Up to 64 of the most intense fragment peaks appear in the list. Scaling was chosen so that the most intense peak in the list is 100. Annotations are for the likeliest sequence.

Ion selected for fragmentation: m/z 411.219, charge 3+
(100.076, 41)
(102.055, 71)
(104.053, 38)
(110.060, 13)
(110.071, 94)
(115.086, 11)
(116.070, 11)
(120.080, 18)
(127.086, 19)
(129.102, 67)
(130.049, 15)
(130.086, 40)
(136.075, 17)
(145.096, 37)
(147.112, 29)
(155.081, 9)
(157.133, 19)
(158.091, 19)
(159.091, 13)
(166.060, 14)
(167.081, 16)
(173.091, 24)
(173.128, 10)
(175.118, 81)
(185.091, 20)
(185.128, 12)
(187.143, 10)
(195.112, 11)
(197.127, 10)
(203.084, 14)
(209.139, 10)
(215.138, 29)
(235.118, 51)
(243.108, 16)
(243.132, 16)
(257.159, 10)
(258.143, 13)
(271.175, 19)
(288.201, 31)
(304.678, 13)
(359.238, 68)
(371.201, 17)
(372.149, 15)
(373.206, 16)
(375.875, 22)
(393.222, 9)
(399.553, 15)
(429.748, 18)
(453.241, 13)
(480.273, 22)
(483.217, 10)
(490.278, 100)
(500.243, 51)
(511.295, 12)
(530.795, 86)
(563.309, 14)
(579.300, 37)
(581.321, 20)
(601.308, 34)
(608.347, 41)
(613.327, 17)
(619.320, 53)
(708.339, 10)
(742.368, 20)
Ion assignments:
102.055 → imm E
104.053 → imm M
158.091 → y1-NH3
175.118 → y1
271.175 → y2-NH3
288.201 → y2
359.238 → y3
371.201 → b3
372.149 → internal NQE
483.217 → b4-NH3
490.278 → y4
500.243 → b4
601.308 → y5-H2O
613.327 → b5
619.320 → y5
742.368 → b6
Top candidate: KNQELEMALR 99%
Explained intensity: 37%; Bond coverage: 7 of 9; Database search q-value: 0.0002; Taxon: Brugia malayi; Neutral mass: 1230.635 Da

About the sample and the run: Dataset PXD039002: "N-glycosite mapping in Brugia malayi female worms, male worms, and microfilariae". The sample analysed here came from Brugia malayi. Sample conditions: material: whole worms; time: adult male; treatment: PNGase F deglycosylation in 18O water; extract: total tryptic peptides (no enrichment). The enzyme used for digestion was trypsin. The data come from Q Exactive.